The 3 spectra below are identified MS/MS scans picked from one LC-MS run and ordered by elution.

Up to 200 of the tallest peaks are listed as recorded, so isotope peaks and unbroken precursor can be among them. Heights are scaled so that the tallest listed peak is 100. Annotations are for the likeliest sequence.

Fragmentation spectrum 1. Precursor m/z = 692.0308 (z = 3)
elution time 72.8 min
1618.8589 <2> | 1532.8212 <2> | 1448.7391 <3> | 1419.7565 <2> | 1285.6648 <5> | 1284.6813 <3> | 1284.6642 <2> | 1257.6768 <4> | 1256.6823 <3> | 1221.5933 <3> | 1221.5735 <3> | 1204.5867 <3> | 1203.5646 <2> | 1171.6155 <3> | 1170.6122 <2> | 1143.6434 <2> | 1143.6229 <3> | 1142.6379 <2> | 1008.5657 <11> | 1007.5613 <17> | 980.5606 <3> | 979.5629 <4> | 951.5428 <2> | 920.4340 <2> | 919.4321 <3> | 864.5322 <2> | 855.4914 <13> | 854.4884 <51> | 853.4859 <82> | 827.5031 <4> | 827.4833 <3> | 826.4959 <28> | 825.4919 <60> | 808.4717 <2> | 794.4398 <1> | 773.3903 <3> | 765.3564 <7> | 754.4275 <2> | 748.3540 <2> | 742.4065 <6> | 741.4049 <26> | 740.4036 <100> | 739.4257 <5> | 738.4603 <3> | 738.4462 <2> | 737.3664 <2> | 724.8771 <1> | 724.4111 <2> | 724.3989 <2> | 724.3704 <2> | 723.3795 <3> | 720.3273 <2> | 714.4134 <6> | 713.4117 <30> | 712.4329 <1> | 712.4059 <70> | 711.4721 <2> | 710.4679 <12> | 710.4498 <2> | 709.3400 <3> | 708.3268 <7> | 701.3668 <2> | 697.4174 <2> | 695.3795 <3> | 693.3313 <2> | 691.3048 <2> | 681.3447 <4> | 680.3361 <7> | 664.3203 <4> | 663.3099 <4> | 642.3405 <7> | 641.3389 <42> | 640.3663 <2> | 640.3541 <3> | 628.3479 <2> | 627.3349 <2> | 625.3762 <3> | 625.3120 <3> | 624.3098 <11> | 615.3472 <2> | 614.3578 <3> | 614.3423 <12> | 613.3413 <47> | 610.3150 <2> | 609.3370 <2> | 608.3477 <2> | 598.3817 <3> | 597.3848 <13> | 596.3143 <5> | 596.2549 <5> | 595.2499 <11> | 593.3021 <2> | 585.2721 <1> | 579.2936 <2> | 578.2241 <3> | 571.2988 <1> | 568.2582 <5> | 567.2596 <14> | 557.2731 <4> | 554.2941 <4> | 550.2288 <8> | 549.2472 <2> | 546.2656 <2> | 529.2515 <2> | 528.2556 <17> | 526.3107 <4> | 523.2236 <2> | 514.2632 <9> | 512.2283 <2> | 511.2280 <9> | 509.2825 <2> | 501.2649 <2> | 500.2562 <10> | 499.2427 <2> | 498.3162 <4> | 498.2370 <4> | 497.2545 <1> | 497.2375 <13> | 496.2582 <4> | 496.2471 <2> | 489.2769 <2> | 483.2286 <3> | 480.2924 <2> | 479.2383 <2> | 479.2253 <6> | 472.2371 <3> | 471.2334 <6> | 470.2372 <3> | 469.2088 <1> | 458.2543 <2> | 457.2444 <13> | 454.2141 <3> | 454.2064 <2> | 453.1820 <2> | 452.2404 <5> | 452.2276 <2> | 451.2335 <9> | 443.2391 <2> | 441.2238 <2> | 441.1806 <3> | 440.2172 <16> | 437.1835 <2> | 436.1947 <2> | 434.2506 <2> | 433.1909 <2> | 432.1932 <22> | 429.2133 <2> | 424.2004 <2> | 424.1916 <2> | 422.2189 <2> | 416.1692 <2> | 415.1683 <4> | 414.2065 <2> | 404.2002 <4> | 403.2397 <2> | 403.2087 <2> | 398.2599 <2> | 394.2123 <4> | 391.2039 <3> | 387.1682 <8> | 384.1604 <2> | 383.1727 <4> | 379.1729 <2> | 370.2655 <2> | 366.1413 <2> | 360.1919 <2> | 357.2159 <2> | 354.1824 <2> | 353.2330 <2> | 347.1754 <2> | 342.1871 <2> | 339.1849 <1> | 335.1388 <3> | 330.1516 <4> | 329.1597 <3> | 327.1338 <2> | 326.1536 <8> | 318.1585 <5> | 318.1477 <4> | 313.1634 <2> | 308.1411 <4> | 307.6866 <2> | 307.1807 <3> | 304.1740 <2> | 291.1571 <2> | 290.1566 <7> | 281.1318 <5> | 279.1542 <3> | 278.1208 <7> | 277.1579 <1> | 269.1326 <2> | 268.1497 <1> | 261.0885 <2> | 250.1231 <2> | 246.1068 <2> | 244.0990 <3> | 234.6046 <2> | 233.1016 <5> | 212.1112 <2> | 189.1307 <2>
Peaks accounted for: y4 = 360.1919; y5 +P = 457.2444; y6 +G = 514.2632; y7 +L = 627.3349; y12 = 1221.5933; b4 = 471.2334; b5 +G = 528.2556; b6 +L = 641.3389; b7 +V = 740.4036; b8 +L = 853.4859; b10 +PG = 1007.5613; b11 +Y = 1170.6122; b12 +N = 1284.6813; b13²⁺ +Y = 724.3704; y5-NH3 = 440.2172; y6-NH3 = 497.2375; y7-NH3 = 610.3150; y8-NH3 = 773.3903; y12-NH3 = 1204.5867; b4-NH3 = 454.2064; b5-NH3 = 511.2280; b6-NH3 = 624.3098; b7-NH3 = 723.3795; a4 = 443.2391; a5 = 500.2562; a6 = 613.3413; a8 = 825.4919; a11 = 1142.6379; a12 = 1256.6823; int(YL) = 277.1579; int(PGY) = 318.1477; int(GYN) = 335.1388; int(YNY) = 441.1806; int(PGYNY) = 595.2499; y5-NH3 iso1 = 441.2238; b4 iso1 = 472.2371; y6-NH3 iso1 = 498.2370; y6-NH3 iso2 = 499.2427; b5-NH3 iso1 = 512.2283; int(PGYNY) iso1 = 596.2549; a6 iso1 = 614.3423; a6 iso2 = 615.3472; b6-NH3 iso1 = 625.3120; b6 iso1 = 642.3405; b13²⁺ iso1 = 724.8771; b7 iso1 = 741.4049; b7 iso2 = 742.4065; a8 iso1 = 826.4959; a8 iso2 = 827.5031; b8 iso1 = 854.4884; b8 iso2 = 855.4914; b10 iso1 = 1008.5657; a11 iso1 = 1143.6434; a12 iso1 = 1257.6768
Best candidate: DQARGLVLPGYNYLGPGNGL, probability 99%
PTMs: none
Precursor neutral mass: 2073.071 Da
Order not fixed by the main ion series: D1-R4, P9-G10, G17-L20

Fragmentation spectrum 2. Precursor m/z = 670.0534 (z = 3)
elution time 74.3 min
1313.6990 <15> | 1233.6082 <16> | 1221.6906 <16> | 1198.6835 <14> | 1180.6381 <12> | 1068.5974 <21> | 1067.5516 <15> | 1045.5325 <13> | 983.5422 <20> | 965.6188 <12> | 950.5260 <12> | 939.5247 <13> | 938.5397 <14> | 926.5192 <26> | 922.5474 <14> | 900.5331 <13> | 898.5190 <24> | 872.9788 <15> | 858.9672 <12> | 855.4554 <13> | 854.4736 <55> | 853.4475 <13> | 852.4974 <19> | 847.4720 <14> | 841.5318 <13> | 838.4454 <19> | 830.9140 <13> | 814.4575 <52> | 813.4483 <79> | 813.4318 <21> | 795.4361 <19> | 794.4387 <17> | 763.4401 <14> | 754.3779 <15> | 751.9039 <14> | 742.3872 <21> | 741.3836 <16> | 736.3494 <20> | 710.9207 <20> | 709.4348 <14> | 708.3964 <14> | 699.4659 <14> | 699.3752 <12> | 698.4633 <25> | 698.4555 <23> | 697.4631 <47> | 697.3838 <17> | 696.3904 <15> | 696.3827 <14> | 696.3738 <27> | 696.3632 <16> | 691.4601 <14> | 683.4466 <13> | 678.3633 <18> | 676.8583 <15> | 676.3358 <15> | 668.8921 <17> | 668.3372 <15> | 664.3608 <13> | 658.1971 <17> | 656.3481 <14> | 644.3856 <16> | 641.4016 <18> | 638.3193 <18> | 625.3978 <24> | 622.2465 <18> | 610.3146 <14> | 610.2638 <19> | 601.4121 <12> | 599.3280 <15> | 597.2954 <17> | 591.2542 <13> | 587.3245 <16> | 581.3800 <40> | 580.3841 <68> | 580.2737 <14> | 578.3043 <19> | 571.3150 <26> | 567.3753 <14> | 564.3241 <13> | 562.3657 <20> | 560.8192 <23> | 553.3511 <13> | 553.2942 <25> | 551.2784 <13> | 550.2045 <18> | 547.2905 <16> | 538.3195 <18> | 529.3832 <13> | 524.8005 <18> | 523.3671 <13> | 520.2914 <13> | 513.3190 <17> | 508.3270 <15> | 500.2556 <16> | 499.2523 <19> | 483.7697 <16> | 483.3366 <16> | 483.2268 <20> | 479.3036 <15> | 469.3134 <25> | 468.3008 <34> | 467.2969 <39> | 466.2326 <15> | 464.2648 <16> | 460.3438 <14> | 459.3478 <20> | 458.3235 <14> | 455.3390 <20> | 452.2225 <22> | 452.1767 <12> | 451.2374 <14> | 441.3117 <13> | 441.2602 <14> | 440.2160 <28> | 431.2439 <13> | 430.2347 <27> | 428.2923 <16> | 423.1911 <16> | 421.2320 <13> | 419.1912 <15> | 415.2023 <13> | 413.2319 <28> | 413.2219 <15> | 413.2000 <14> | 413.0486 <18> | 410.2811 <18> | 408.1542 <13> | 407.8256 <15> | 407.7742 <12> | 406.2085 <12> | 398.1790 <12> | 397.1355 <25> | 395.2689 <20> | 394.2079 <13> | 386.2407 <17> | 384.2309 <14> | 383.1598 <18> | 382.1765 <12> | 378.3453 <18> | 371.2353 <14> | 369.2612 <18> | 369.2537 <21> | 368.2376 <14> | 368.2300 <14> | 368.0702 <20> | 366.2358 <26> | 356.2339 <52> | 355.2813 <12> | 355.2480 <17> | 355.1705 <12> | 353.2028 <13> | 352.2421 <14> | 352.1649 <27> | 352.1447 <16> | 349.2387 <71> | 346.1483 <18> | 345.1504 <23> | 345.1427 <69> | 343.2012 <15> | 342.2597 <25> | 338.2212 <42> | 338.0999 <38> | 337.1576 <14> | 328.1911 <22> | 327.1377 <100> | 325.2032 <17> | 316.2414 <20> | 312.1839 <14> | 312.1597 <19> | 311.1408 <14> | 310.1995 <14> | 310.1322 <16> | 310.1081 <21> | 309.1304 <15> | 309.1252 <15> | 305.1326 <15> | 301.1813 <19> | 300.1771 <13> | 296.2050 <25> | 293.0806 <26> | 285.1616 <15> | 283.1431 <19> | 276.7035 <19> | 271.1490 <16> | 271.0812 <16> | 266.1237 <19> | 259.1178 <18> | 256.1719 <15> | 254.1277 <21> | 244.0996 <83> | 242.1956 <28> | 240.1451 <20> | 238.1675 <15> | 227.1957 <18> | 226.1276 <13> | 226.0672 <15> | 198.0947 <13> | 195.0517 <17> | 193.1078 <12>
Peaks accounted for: y5 = 529.3832; y7 +PA = 697.4631; y7²⁺ = 349.2387; b4 = 345.1427; b6 +IL = 571.3150; b8 +KN = 813.4483; b9 +I = 926.5192; b10 +G = 983.5422; b12²⁺ +VD = 599.3280; b13²⁺ +N = 656.3481; y4-NH3 = 441.3117; y14-NH3²⁺ = 710.9207; y19-NH3²⁺ = 938.5397; b5-H2O = 440.2160; b6-H2O = 553.2942; b8-H2O = 795.4361; b10-NH3²⁺ = 483.7697; b12-NH3 = 1180.6381; b14-NH3²⁺ = 696.3632; b4 iso1 = 346.1483; y7 iso1 = 698.4633; y7 iso2 = 699.4659; b8 iso1 = 814.4575
Best candidate: DGATILKNIGVDNPAAKVLV, probability 90%
PTMs: none
Precursor neutral mass: 2007.138 Da
Order not fixed by the main ion series: D1-T4, K7-N8, V11-D12, P14-A15, A16-V20

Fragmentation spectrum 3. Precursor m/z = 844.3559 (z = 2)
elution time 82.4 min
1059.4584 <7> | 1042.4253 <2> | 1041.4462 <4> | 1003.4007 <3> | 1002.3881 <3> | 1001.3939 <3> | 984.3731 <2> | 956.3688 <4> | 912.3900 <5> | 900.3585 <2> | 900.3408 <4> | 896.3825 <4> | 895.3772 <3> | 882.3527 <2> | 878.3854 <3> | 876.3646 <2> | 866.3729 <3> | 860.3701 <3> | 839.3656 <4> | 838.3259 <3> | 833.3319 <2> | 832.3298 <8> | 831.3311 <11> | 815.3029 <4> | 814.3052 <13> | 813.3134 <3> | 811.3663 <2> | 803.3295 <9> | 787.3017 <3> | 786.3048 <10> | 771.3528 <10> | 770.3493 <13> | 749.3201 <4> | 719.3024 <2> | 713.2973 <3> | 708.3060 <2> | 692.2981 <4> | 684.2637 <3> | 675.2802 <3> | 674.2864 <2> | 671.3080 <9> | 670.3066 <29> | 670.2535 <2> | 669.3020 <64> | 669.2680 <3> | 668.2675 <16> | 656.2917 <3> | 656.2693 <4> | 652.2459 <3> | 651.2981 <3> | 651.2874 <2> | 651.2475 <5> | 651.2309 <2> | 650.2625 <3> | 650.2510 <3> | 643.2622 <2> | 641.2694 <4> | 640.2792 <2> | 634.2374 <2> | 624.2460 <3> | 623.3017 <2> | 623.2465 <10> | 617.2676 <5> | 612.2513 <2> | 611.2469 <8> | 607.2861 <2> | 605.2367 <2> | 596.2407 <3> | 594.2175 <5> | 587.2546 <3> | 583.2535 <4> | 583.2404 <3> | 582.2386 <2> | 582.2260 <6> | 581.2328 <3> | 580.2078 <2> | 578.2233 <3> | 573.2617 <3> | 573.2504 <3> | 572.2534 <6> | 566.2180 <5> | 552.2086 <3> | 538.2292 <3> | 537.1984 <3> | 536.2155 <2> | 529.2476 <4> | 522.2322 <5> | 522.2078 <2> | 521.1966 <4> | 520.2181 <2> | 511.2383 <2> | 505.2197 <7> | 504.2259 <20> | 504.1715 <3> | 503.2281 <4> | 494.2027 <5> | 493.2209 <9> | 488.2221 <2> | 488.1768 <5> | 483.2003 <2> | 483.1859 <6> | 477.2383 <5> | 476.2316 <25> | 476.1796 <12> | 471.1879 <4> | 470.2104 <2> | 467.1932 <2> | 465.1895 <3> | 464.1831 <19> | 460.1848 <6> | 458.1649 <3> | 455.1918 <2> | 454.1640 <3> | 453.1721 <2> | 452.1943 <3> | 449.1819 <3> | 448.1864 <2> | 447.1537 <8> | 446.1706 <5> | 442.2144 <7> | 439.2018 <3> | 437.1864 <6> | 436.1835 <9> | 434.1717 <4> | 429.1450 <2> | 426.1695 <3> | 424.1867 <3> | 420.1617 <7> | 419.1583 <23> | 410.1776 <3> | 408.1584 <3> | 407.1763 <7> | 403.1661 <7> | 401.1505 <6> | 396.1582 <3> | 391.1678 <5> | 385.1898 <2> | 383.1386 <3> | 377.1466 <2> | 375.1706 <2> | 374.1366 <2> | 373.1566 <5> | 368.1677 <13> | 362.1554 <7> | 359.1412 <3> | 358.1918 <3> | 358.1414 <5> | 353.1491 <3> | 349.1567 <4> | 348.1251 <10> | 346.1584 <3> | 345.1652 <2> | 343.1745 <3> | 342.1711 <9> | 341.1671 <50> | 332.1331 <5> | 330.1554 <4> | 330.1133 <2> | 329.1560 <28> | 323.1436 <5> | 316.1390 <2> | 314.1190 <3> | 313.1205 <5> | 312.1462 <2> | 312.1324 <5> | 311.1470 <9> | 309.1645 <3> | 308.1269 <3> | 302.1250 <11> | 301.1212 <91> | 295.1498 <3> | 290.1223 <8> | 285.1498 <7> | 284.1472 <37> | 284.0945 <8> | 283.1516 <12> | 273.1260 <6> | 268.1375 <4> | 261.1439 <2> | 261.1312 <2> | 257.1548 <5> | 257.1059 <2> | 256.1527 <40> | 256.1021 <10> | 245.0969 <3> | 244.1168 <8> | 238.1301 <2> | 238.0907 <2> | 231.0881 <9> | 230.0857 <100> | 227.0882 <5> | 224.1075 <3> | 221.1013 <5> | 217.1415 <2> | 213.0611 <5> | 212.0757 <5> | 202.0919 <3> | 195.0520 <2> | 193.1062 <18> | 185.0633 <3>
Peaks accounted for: y2 +YF = 329.1560; y4 +WG = 572.2534; y5 +P = 669.3020; y6 +T = 770.3493; b4 = 464.1831; b5 +F = 611.2469; b6 +G = 668.2675; b7 +Y = 831.3311; y7-H2O = 839.3656; y9-H2O = 1059.4584; b4-H2O = 446.1706; b4-NH3 = 447.1537; b5-NH3 = 594.2175; b6-H2O = 650.2625; b6-NH3 = 651.2475; b7-H2O = 813.3134; b7-NH3 = 814.3052; b8-H2O = 900.3408; b9-H2O = 1001.3939; a4 = 436.1835; a5 = 583.2535; int(GYS) = 308.1269; int(TPW) = 385.1898; int(FGYS) = 455.1918; int(PWGY) = 504.2259; b4 iso1 = 465.1895; y4 iso1 = 573.2617; b5 iso1 = 612.2513; b6-NH3 iso1 = 652.2459; b6 iso1 = 669.2680; y5 iso1 = 670.3066; y5 iso2 = 671.3080; y6 iso1 = 771.3528; b7-NH3 iso1 = 815.3029; b7 iso1 = 832.3298; b7 iso2 = 833.3319
Best candidate: DNAYFGYSTPWGYF, probability 99%
PTMs: none
Precursor neutral mass: 1686.697 Da
Order not fixed by the main ion series: D1-Y4, W11-G12, Y13-F14

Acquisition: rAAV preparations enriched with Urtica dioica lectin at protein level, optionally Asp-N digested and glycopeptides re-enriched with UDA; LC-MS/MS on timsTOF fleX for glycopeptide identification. Experimental condition: organism: adeno-associated virus (recombinant vector); strain: AAV serotype 5; material: purified recombinant AAV vector preparation. Digestion of the proteins employed Asp-N. Instrument used: timsTOF fleX MALDI-2.